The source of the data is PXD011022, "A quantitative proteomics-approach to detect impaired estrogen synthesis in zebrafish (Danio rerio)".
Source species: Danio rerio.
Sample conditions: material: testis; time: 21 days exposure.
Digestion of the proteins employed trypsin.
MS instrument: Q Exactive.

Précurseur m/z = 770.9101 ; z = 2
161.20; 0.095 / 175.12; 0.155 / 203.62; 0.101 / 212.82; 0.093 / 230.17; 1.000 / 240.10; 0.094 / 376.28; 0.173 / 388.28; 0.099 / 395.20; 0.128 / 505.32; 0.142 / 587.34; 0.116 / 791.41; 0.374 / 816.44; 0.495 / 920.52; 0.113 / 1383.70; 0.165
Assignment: (tmt)-FEDAVLLEYGR [90%]
Organism: Danio rerio | Neutral mass: 1539.806 Da | Residues whose order the peaks leave open: F1-D3, A4-V5, L6-E8, Y9-G10
Fragment assignments:
175.12 → y1
230.17 → intact tag
395.20 → y3
791.41 → b5
920.52 → y8